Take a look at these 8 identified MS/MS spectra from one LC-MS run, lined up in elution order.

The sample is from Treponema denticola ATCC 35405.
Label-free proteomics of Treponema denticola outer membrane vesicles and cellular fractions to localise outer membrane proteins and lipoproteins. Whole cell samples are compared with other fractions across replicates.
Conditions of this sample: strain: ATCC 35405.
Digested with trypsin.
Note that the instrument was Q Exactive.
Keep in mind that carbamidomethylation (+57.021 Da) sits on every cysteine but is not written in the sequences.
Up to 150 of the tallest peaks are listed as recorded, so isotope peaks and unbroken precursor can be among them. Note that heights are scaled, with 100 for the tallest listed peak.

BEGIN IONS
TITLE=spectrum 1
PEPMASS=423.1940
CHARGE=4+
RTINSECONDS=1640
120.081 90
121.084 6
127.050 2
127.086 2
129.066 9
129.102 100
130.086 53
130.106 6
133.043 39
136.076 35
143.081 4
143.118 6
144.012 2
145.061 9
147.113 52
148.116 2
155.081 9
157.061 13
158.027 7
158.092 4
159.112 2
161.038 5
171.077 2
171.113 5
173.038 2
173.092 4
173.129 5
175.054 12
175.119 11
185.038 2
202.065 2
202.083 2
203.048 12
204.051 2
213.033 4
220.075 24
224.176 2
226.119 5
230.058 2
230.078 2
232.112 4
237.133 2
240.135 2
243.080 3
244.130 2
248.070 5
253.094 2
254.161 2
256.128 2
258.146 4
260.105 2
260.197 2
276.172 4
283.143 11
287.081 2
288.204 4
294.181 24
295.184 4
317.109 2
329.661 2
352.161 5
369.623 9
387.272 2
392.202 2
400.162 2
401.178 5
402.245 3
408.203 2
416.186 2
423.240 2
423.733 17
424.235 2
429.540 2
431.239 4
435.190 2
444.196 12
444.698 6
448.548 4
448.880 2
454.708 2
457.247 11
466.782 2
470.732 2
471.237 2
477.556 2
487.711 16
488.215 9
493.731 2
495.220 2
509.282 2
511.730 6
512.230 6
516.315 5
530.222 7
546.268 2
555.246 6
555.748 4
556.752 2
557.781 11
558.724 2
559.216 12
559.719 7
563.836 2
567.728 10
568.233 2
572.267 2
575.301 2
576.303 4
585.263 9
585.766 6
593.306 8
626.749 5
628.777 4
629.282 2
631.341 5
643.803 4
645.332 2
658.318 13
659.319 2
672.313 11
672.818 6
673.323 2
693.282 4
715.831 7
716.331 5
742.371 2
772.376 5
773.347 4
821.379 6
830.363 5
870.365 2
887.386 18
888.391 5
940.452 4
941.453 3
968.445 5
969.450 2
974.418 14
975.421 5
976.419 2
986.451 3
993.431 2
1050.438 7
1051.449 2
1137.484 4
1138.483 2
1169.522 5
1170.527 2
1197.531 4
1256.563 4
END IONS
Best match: VCSGGDKEREDYFK (prob. 0.99)
Mods: only the fixed ones
Error: +0.3 ppm
Intensity explained: 49%
Bonds covered: 10 of 13
Fragment assignments: 120.08 [imm(F)], 121.08 [imm(F) 13C], 129.10 [y1-H2O], 130.09 [y1-NH3], 130.11 [y1-H2O 13C], 133.04 [imm(C(cam))], 136.08 [imm(Y)], 147.11 [y1], 148.12 [y1 13C], 202.08 [internal SGG], 230.08 [internal GGD], 232.11 [a2], 260.11 [b2], 276.17 [y2-H2O], 294.18 [y2], 295.18 [y2 13C], 317.11 [internal SGGD], 401.18 [internal RED], 429.54 [y10^3+], 448.55 [y11^3+], 448.88 [y11^3+ 13C], 457.25 [y3], 477.56 [y12^3+], 493.73 [y7^2+], 495.22 [b9^2+], 530.22 [internal ERED], 555.25 [y4-NH3], 557.78 [y8^2+], 572.27 [y4], 643.80 [y10^2+], 672.31 [y11^2+], 672.82 [y11^2+ 13C], 673.32 [y11^2+ 13C2], 715.83 [y12^2+], 716.33 [y12^2+ 13C], 968.45 [y7-H2O], 969.45 [y7-H2O 13C], 986.45 [y7]

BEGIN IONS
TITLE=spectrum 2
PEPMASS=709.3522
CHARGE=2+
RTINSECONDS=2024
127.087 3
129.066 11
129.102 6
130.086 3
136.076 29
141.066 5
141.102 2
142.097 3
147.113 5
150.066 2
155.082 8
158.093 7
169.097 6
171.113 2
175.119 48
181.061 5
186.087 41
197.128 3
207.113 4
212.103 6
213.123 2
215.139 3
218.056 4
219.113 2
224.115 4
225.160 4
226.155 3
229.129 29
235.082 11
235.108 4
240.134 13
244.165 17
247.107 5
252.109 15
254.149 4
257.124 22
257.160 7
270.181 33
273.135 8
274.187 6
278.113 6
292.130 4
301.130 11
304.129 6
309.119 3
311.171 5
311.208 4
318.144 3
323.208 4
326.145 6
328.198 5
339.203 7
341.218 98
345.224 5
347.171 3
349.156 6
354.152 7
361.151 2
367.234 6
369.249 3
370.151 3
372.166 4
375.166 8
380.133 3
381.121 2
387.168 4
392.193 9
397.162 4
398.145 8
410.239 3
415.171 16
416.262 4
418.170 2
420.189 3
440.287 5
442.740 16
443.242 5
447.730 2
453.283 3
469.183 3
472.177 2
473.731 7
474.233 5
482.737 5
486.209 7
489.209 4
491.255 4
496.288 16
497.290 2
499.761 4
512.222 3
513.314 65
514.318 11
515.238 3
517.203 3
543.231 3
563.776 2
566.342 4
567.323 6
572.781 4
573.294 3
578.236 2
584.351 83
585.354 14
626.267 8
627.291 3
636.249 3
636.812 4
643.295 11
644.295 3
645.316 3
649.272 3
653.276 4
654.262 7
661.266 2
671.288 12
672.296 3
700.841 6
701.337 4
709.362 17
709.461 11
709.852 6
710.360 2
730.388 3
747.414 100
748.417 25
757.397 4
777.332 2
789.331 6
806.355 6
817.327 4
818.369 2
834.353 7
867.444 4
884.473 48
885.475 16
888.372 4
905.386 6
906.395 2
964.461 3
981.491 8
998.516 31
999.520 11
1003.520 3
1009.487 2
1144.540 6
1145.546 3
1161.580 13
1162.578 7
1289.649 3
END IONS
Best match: GAGAYNHYAPAAVR (prob. 0.99)
Mods: none
Error: +0.0 ppm
Intensity explained: 66%
Bonds covered: 12 of 13
Fragment assignments: 129.07 [b2], 136.08 [imm(Y)], 141.10 [internal AP-CO], 158.09 [a3], 169.10 [internal AP], 171.11 [internal AV], 175.12 [y1], 186.09 [b3], 207.11 [internal AY-CO], 224.12 [internal NH-CO], 229.13 [a4], 235.11 [internal AY], 240.13 [internal APA], 252.11 [internal NH], 257.12 [b4], 257.16 [y2-NH3], 273.14 [internal HY-CO], 274.19 [y2], 278.11 [internal YN], 292.13 [internal GAY], 301.13 [internal HY], 311.17 [internal APAA], 328.20 [y3-NH3], 339.20 [internal PAAV], 345.22 [y3], 372.17 [internal HYA], 392.19 [a5], 415.17 [internal YNH], 416.26 [y4], 420.19 [b5], 442.74 [y8^2+], 443.24 [y8^2+ 13C], 486.21 [internal AYNH], 496.29 [y5-NH3], 497.29 [y5-NH3 13C], 499.76 [y9^2+], 513.31 [y5], 514.32 [y5 13C], 517.20 [b6-NH3], 567.32 [y6-NH3], 572.78 [y10-NH3^2+], 578.24 [internal YNHY], 584.35 [y6], 585.35 [y6 13C], 636.81 [y12-NH3^2+], 643.30 [a7], 644.30 [a7 13C], 645.32 [y12^2+], 653.28 [b7-H2O], 654.26 [b7-NH3], 671.29 [b7], 672.30 [b7 13C], 700.84 [p-NH3^2+], 701.34 [p-NH3^2+ 13C], 730.39 [y7-NH3], 747.41 [y7], 748.42 [y7 13C], 806.36 [a8], 817.33 [b8-NH3], 834.35 [b8], 867.44 [y8-NH3], 884.47 [y8], 885.48 [y8 13C], 888.37 [b9-NH3], 905.39 [b9], 906.40 [b9 13C], 981.49 [y9-NH3], 998.52 [y9], 999.52 [y9 13C], 1161.58 [y10], 1162.58 [y10 13C], 1289.65 [y12]

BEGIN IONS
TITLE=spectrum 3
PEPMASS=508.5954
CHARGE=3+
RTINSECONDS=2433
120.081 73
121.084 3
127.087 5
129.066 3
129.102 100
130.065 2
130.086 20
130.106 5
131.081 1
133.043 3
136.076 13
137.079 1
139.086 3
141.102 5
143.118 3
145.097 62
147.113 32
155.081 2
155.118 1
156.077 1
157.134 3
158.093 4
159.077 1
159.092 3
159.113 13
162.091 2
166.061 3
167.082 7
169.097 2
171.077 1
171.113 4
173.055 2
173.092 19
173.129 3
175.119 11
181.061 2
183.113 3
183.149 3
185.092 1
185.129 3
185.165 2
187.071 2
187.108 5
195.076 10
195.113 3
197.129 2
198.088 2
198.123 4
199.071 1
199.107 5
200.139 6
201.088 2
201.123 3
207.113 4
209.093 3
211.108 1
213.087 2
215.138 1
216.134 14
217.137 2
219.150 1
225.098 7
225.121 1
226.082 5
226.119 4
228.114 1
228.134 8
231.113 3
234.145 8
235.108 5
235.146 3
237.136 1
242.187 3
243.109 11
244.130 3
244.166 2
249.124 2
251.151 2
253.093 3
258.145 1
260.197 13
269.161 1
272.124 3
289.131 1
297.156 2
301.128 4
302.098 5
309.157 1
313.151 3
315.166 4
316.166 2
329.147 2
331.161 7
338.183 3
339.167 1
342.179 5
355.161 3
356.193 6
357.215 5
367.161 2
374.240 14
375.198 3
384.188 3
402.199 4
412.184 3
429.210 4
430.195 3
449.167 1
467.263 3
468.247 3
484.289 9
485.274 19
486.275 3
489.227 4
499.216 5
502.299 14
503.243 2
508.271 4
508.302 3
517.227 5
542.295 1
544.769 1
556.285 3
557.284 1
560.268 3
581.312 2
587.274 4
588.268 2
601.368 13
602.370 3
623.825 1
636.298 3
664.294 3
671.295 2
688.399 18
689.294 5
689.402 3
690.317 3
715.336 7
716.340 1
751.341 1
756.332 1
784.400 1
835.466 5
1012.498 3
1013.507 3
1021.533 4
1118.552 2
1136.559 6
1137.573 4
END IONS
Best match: TASKDGEFSVQNLK (prob. 0.99)
Mods: none
Error: +1.1 ppm
Intensity explained: 68%
Bonds covered: 11 of 13
Fragment assignments: 120.08 [imm(F)], 121.08 [imm(F) 13C], 129.10 [y1-H2O], 130.09 [y1-NH3], 130.11 [y1-H2O 13C], 131.08 [internal AS-CO], 145.10 [a2], 147.11 [y1], 155.08 [b2-H2O], 159.08 [internal AS], 159.11 [internal SV-CO], 169.10 [internal SV-H2O], 173.06 [internal DG], 173.09 [b2], 187.07 [internal GE], 187.11 [internal SV], 198.12 [internal SK-H2O], 200.14 [internal VQ-CO], 207.11 [internal FS-CO], 216.13 [internal SK], 217.14 [internal SK 13C], 228.13 [internal VQ], 235.11 [internal FS], 242.19 [y2-H2O], 243.11 [internal QN], 244.13 [internal KD], 260.20 [y2], 272.12 [b6-NH3^2+], 297.16 [internal SVQ-H2O], 302.10 [internal DGE], 313.15 [internal SKD-H2O], 315.17 [internal SVQ], 331.16 [internal SKD], 342.18 [internal VQN], 356.19 [internal QNL], 357.22 [y3-NH3], 374.24 [y3], 402.20 [internal ASKD], 429.21 [internal SVQN], 430.20 [internal KDGE], 449.17 [internal DGEF], 484.29 [y4-H2O], 485.27 [y4-NH3], 486.28 [y4-NH3 13C], 502.30 [y4], 503.24 [b5], 560.27 [b6], 601.37 [y5], 602.37 [y5 13C], 623.83 [y11-H2O^2+], 671.30 [b7-H2O], 688.40 [y6], 689.40 [y6 13C], 835.47 [y7], 1021.53 [y9], 1118.55 [y10-H2O], 1136.56 [y10]

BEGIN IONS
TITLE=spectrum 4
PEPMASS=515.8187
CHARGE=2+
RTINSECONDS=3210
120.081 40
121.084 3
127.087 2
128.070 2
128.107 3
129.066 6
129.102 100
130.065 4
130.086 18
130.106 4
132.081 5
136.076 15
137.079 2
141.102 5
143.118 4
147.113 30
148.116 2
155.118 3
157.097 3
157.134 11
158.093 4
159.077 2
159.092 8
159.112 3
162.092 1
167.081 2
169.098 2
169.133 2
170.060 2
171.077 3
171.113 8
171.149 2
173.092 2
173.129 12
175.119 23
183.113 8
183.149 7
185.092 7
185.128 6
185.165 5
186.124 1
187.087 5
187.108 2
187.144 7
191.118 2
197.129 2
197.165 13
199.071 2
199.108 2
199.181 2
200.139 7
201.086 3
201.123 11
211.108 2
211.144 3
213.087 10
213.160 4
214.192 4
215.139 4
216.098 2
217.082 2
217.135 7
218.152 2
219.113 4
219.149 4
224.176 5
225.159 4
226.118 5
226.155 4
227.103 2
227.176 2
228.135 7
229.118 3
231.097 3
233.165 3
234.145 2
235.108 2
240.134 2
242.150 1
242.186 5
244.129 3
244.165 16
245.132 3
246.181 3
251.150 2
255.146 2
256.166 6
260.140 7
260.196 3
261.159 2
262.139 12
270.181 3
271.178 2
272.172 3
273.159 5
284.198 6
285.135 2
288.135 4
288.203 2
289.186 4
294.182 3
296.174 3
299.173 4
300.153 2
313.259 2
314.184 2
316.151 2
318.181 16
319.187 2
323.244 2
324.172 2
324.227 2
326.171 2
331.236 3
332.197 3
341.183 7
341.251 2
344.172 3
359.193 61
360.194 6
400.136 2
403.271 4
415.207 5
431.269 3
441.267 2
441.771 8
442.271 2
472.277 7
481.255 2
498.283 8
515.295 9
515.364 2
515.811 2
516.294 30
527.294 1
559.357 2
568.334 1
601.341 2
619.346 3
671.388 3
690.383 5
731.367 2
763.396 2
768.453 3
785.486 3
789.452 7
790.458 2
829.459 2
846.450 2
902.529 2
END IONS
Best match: KIVAFLPDK (prob. 0.99)
Mods: none
Error: +0.6 ppm
Intensity explained: 43%
Bonds covered: 8 of 8
Fragment assignments: 120.08 [imm(F)], 121.08 [imm(F) 13C], 129.10 [y1-H2O], 130.09 [y1-NH3], 130.11 [y1-H2O 13C], 147.11 [y1], 148.12 [y1 13C], 214.19 [a2], 224.18 [b2-H2O], 225.16 [b2-NH3], 242.19 [b2], 244.13 [y2-H2O], 262.14 [y2], 271.18 [b5-H2O^2+], 284.20 [internal IVA], 313.26 [a3], 318.18 [internal VAF], 319.19 [internal VAF 13C], 323.24 [b3-H2O], 324.23 [b3-NH3], 326.17 [internal LPD], 332.20 [internal AFL], 341.18 [y3-H2O], 341.25 [b3], 359.19 [y3], 360.19 [y3 13C], 431.27 [internal IVAF], 472.28 [y4], 559.36 [b5], 601.34 [y5-H2O], 619.35 [y5], 690.38 [y6], 789.45 [y7], 790.46 [y7 13C], 902.53 [y8]

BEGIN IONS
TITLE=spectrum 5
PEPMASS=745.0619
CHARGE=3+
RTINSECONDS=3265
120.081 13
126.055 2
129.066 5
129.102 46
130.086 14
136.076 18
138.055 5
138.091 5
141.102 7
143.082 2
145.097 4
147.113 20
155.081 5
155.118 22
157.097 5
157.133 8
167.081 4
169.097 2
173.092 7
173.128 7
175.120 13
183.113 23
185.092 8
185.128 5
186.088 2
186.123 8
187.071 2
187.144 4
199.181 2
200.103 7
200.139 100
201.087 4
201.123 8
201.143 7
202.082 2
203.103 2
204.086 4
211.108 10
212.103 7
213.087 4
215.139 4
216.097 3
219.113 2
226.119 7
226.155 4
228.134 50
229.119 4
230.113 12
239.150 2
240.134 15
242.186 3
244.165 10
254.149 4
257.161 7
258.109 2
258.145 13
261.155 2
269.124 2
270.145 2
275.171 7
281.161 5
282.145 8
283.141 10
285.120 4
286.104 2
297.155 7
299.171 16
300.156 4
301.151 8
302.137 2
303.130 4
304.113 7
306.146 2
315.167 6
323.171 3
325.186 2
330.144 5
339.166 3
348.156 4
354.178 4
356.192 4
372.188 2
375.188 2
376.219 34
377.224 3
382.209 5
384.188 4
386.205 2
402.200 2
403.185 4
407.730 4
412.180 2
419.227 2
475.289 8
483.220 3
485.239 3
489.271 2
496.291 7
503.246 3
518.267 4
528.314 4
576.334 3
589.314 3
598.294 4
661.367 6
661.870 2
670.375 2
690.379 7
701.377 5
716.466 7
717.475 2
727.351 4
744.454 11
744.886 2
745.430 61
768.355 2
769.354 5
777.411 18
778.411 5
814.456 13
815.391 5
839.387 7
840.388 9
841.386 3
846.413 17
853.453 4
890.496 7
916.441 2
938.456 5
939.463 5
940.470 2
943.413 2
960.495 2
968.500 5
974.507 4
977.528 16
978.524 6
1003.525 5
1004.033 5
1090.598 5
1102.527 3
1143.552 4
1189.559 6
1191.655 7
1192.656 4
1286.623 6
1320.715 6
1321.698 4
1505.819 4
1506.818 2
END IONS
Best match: NLAGATAEGKETLSLSNTVTQK (prob. 0.99)
Mods: none
Error: +1.8 ppm
Intensity explained: 56%
Bonds covered: 15 of 21
Fragment assignments: 129.07 [internal AG], 129.10 [y1-H2O], 130.09 [y1-NH3], 138.09 [y2^2+], 145.10 [internal AT-CO], 147.11 [y1], 155.08 [internal AT-H2O], 157.13 [internal LA-CO], 173.09 [internal AT], 173.13 [internal LS-CO], 183.11 [internal LS-H2O], 185.13 [internal LA], 186.12 [internal GK], 187.07 [internal EG], 187.14 [internal TL-CO], 200.10 [internal AGA], 200.14 [a2], 201.09 [internal AE], 201.12 [internal LS], 201.14 [a2 13C], 202.08 [internal SN], 211.11 [b2-NH3], 212.10 [internal TQ-H2O], 215.14 [internal TL], 216.10 [internal NT], 228.13 [b2], 230.11 [internal TQ], 257.16 [y2-H2O], 258.11 [internal AEG], 258.15 [y2-NH3], 275.17 [y2], 281.16 [b3-H2O], 282.15 [b3-NH3], 285.12 [internal SNT-H2O], 297.16 [internal EGK-H2O], 299.17 [b3], 301.15 [internal AGAT], 302.14 [internal TAE], 303.13 [internal SNT], 315.17 [internal EGK], 339.17 [b4-NH3], 356.19 [b4], 376.22 [y3], 377.22 [y3 13C], 386.21 [internal AEGK], 402.20 [internal SLSN], 475.29 [y4], 489.27 [y9^2+], 576.33 [y5], 690.38 [y6], 768.36 [b9-NH3], 777.41 [y7], 778.41 [y7 13C], 853.45 [y16^2+], 890.50 [y8], 960.50 [y9-NH3], 977.53 [y9], 978.52 [y9 13C], 1003.53 [y20^2+], 1004.03 [y20^2+ 13C], 1191.66 [y11], 1192.66 [y11 13C], 1505.82 [y14], 1506.82 [y14 13C]

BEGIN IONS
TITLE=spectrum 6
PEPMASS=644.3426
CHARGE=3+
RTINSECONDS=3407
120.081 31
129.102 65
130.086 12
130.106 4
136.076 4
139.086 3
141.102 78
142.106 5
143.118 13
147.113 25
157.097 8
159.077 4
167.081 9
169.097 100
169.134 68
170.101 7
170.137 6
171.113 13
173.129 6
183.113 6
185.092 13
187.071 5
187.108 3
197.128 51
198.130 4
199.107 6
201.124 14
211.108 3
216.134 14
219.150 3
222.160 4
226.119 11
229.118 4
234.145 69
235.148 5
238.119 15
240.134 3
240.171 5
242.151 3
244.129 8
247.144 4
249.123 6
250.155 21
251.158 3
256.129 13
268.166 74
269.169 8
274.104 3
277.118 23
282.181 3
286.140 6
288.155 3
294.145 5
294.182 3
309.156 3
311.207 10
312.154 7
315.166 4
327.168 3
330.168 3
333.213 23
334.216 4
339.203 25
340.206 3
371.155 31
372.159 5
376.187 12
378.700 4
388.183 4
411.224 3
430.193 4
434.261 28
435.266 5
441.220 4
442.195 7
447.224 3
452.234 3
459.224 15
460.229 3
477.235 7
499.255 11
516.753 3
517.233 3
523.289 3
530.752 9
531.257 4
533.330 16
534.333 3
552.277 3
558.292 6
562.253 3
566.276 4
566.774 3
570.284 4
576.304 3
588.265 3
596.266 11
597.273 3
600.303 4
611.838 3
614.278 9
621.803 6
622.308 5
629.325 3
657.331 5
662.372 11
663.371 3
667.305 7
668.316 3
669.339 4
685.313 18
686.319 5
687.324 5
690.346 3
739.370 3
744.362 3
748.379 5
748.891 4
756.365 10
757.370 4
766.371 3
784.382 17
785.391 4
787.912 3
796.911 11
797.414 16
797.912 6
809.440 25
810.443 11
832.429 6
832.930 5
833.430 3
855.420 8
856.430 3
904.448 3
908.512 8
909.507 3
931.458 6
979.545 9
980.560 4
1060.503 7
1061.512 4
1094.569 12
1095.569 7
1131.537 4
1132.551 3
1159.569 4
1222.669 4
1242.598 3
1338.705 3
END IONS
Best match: APVAPSADKDAVFEVTVSK (prob. 0.99)
Mods: none
Error: +0.6 ppm
Intensity explained: 79%
Bonds covered: 16 of 18
Fragment assignments: 120.08 [imm(F)], 129.10 [y1-H2O], 130.09 [y1-NH3], 130.11 [y1-H2O 13C], 141.10 [a2], 142.11 [a2 13C], 143.12 [internal VA-CO], 147.11 [y1], 157.10 [internal PS-CO], 159.08 [internal SA], 167.08 [internal PS-H2O], 169.10 [b2], 169.13 [internal PV-CO], 170.10 [b2 13C], 170.14 [internal PV-CO 13C], 171.11 [internal VA], 173.13 [internal VT-CO], 183.11 [internal VT-H2O], 185.09 [internal PS], 187.07 [internal AD], 187.11 [internal VS], 197.13 [internal PV], 198.13 [internal PV 13C], 201.12 [internal VT], 211.11 [internal EV-H2O], 216.13 [y2-H2O], 219.15 [internal VF-CO], 229.12 [internal EV], 234.15 [y2], 235.15 [y2 13C], 238.12 [internal APS-H2O], 240.17 [a3], 244.13 [internal DK], 247.14 [internal VF], 249.12 [internal FE-CO], 250.16 [b3-H2O], 251.16 [b3-H2O 13C], 256.13 [internal APS], 268.17 [b3], 269.17 [b3 13C], 274.10 [internal SAD], 277.12 [internal FE], 286.14 [internal DAV], 288.16 [internal TVS], 311.21 [a4], 312.15 [internal EVT-H2O], 315.17 [internal ADK], 327.17 [internal APSA], 330.17 [internal EVT], 333.21 [y3], 334.22 [y3 13C], 339.20 [b4], 340.21 [b4 13C], 371.16 [internal PSAD], 372.16 [internal PSAD 13C], 376.19 [internal VFE], 430.19 [internal ADKD], 434.26 [y4], 435.27 [y4 13C], 447.22 [internal AVFE], 477.24 [internal FEVT], 499.26 [internal PSADK], 523.29 [b6], 533.33 [y5], 534.33 [y5 13C], 611.84 [y11^2+], 614.28 [internal PSADKD], 662.37 [y6], 663.37 [y6 13C], 748.38 [y14^2+], 787.91 [y15-H2O^2+], 796.91 [y15^2+], 797.41 [y15^2+ 13C], 797.91 [y15^2+ 13C2], 809.44 [y7], 810.44 [y7 13C], 832.43 [y16^2+], 832.93 [y16^2+ 13C], 833.43 [y16^2+ 13C2], 908.51 [y8], 909.51 [y8 13C], 979.55 [y9], 1094.57 [y10], 1095.57 [y10 13C], 1222.67 [y11]

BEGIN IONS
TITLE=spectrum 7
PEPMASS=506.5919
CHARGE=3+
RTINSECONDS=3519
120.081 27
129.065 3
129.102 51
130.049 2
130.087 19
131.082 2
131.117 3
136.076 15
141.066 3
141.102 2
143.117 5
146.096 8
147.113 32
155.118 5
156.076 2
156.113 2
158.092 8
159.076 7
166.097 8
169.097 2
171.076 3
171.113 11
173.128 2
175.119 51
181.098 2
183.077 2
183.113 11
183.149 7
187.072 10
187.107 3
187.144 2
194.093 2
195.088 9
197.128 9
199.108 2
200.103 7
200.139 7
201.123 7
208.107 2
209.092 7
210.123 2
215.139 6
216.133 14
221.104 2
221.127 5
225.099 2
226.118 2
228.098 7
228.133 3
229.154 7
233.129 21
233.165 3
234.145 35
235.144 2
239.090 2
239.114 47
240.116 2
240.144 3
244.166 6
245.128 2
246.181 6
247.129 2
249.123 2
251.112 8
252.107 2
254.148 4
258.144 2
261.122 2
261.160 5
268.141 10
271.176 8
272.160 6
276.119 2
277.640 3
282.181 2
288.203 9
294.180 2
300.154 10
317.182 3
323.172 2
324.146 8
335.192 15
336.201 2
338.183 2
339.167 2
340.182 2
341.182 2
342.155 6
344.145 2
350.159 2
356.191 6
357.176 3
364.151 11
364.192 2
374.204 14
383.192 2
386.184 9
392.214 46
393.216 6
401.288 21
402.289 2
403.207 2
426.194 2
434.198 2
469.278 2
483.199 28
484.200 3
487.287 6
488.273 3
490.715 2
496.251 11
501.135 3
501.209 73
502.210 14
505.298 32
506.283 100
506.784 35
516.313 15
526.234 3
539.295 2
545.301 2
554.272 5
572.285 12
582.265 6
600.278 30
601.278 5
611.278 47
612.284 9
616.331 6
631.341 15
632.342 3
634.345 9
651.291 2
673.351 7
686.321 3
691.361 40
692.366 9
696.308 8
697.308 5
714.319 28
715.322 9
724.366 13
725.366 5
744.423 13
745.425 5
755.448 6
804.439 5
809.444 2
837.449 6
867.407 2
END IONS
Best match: HTFDVNLGEIGTSK (prob. 0.99)
Mods: none
Error: +1.1 ppm
Intensity explained: 50%
Bonds covered: 11 of 13
Fragment assignments: 120.08 [imm(F)], 129.10 [y1-H2O], 130.09 [y1-NH3], 131.08 [internal GT-CO], 141.07 [internal GT-H2O], 143.12 [internal LG-CO], 147.11 [y1], 159.08 [internal GT], 171.11 [internal LG], 187.07 [internal GE], 200.14 [internal NL-CO], 216.13 [y2-H2O], 221.10 [b2-H2O], 221.13 [internal TF-CO], 228.13 [internal NL], 234.15 [y2], 239.11 [b2], 240.12 [b2 13C], 249.12 [internal TF], 254.15 [internal IGT-H2O], 272.16 [internal IGT], 300.15 [internal LGE], 317.18 [y3-H2O], 335.19 [y3], 357.18 [internal GEIG], 364.15 [internal TFD], 374.20 [y4-H2O], 386.18 [b3], 392.21 [y4], 393.22 [y4 13C], 483.20 [b4-H2O], 484.20 [b4-H2O 13C], 487.29 [y5-H2O], 488.27 [y5-NH3], 501.21 [b4], 502.21 [b4 13C], 572.29 [a5], 582.27 [b5-H2O], 600.28 [b5], 601.28 [b5 13C], 616.33 [y6-H2O], 634.35 [y6], 673.35 [y7-H2O], 686.32 [a6], 691.36 [y7], 692.37 [y7 13C], 696.31 [b6-H2O], 697.31 [b6-H2O 13C], 714.32 [b6], 715.32 [b6 13C], 804.44 [y8], 867.41 [b8-NH3]

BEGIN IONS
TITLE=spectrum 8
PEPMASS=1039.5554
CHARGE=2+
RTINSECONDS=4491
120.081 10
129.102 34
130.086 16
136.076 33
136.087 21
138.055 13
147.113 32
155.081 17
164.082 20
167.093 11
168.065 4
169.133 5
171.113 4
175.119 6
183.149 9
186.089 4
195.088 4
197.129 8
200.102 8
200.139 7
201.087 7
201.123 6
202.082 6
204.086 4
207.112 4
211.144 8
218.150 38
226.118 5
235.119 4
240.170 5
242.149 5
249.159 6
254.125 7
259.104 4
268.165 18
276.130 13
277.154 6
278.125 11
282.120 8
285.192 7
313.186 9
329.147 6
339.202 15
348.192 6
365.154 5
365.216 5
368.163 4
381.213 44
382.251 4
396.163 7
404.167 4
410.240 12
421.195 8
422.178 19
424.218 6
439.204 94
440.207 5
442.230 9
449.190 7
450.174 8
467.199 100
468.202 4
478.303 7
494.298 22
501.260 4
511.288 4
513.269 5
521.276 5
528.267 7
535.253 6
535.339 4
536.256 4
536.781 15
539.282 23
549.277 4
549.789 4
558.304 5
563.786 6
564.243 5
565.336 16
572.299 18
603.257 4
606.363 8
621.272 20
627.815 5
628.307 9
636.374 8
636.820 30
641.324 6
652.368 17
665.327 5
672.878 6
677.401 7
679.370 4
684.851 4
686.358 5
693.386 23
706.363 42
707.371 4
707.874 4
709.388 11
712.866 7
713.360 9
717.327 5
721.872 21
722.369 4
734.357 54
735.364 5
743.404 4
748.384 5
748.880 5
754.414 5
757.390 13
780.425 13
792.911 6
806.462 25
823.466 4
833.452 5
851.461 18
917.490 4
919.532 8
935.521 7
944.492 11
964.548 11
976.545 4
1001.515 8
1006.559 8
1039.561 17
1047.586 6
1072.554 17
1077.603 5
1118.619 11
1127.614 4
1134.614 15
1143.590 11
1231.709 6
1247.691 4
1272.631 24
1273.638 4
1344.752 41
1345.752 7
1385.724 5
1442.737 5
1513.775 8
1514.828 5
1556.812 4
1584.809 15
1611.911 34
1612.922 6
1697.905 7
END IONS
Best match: ANSGHPGLPLGAAELGAALYAK (prob. 0.99)
Mods: none
Error: +0.3 ppm
Intensity explained: 74%
Bonds covered: 17 of 21
Fragment assignments: 129.10 [y1-H2O], 130.09 [y1-NH3], 136.08 [imm(Y)], 147.11 [y1], 155.08 [internal PG], 167.09 [internal GH-CO], 171.11 [internal GL], 183.15 [internal LP-CO], 186.09 [b2], 195.09 [internal GH], 200.10 [internal GAA], 200.14 [y2-H2O], 201.09 [internal AE], 201.12 [y2-NH3], 202.08 [internal NS], 211.14 [internal LP], 218.15 [y2], 235.12 [internal HP], 242.15 [internal LGA], 249.16 [internal LY-CO], 259.10 [internal NSG], 268.17 [internal PGL], 277.15 [internal LY], 282.12 [internal SGH], 313.19 [internal LGAA], 329.15 [internal GAAE], 339.20 [internal PLGA], 348.19 [internal ALY], 365.22 [internal PGLP], 381.21 [y3], 396.16 [internal NSGH], 410.24 [internal PLGAA], 439.20 [a5], 440.21 [a5 13C], 449.19 [b5-H2O], 450.17 [b5-NH3], 467.20 [b5], 468.20 [b5 13C], 478.30 [internal PGLPL], 494.30 [y4], 501.26 [b11^2+], 528.27 [b12-NH3^2+], 536.78 [b12^2+], 539.28 [internal PLGAAE], 563.79 [b13-NH3^2+], 565.34 [y5], 572.30 [b13^2+], 603.26 [b7-H2O], 621.27 [b7], 627.82 [b14-H2O^2+], 628.31 [b14-NH3^2+], 636.37 [y6], 636.82 [b14^2+], 672.88 [y14^2+], 684.85 [b15-NH3^2+], 693.39 [y7], 706.36 [a8], 707.37 [a8 13C], 712.87 [b16-H2O^2+], 713.36 [b16-NH3^2+], 717.33 [b8-NH3], 721.87 [b16^2+], 722.37 [b16^2+ 13C], 734.36 [b8], 735.36 [b8 13C], 748.38 [b17-H2O^2+], 748.88 [b17-NH3^2+], 757.39 [b17^2+], 792.91 [b18^2+], 935.52 [y9], 944.49 [b10], 1001.52 [b11], 1006.56 [y10], 1039.56 [p^2+], 1072.55 [b12], 1077.60 [y11], 1134.61 [y12], 1143.59 [b13], 1247.69 [y13], 1272.63 [b14], 1273.64 [b14 13C], 1344.75 [y14], 1345.75 [y14 13C], 1385.72 [b15], 1442.74 [b16], 1513.78 [b17], 1556.81 [a18], 1584.81 [b18], 1611.91 [y17], 1612.92 [y17 13C], 1697.91 [b19]